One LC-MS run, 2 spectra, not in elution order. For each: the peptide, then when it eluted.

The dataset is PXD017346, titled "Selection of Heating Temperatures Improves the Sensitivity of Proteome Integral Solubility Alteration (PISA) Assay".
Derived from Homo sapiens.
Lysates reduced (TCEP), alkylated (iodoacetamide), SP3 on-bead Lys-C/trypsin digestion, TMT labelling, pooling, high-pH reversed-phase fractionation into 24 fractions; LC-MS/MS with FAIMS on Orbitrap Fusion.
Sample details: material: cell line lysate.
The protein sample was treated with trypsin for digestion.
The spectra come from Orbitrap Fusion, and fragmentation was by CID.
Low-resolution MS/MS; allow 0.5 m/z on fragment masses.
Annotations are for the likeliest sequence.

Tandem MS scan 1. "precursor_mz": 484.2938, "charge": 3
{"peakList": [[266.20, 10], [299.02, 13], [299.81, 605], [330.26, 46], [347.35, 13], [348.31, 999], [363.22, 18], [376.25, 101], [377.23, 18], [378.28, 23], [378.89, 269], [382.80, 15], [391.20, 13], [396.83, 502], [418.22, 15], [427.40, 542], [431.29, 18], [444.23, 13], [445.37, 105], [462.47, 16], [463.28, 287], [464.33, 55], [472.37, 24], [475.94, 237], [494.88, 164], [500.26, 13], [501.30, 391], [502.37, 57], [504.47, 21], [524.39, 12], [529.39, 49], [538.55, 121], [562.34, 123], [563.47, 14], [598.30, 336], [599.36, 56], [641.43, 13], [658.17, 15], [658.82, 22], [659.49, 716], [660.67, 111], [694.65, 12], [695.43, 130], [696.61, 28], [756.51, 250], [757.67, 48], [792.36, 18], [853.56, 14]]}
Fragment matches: 376.25: y1 +K[TMT6plex] | 463.28: y2 +S | 562.34: y3 +V | 659.49: y4 +P | 330.26: y4++ | 756.51: y5 +P | 378.89: y5++ | 853.56: y6 +P | 427.40: y6++ | 475.94: y7++ +P | 504.47: y8++ +G | 501.30: b3 +[TMT6plex]-DVG | 598.30: b4 +P | 299.81: b4++ | 695.43: b5 +P | 348.31: b5++ | 396.83: b6++ +P | 494.88: b8++ +PV | 538.55: b9++ +S | 529.39: b9-H2O++ | 445.37: b7++ or y2-H2O | 377.23: y1 iso1 | 464.33: y2 iso1 | 502.37: b3 iso1 | 563.47: y3 iso1 | 599.36: b4 iso1 | 660.67: y4 iso1 | 696.61: b5 iso1 | 757.67: y5 iso1
Suggested sequence: [TMT6plex]-DVGPPPPVSK[TMT6plex] (99%)
tR = 10.9 min

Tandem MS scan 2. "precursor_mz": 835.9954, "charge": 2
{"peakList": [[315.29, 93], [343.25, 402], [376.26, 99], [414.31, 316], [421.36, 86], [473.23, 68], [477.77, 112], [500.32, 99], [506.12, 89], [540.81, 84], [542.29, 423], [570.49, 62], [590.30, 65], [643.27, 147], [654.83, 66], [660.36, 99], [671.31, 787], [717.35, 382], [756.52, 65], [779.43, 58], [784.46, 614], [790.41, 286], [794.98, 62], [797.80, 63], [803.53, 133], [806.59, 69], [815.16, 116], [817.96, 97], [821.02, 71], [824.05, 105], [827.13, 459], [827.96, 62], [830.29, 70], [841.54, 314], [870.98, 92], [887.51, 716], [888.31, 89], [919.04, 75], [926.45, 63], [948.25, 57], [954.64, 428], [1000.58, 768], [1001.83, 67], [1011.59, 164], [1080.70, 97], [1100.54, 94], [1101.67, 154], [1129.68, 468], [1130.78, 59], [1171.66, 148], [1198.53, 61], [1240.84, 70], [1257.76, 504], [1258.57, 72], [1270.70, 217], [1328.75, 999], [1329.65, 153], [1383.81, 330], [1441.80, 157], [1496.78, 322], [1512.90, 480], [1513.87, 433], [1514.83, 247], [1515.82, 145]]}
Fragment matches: 500.32: y4 | 660.36: y5 +C[Carbamidomethyl] | 717.35: y6 +G | 887.51: y8 +GL | 1000.58: y9 +L | 1129.68: y10 +E | 1257.76: y11 +Q | 1328.75: y12 +A | 343.25: b1 +[TMT6plex]-L | 414.31: b2 +A | 542.29: b3 +Q | 671.31: b4 +E | 784.46: b5 +L | 841.54: b6 +G | 954.64: b7 +L | 1011.59: b8 +G | 1171.66: b9 +C[Carbamidomethyl] | 1270.70: b10 +V | 1383.81: b11 +L | 1496.78: b12 +I | 315.29: a1 | 756.52: a5 | 643.27: y5-NH3 or a4 | 827.13: precursor-H2O++ | 888.31: y8 iso1 | 1130.78: y10 iso1 | 1258.57: y11 iso1 | 1329.65: y12 iso1
Suggested sequence: [TMT6plex]-LAQELGLGC[Carbamidomethyl]VLIR (99%)
tR = 49.9 min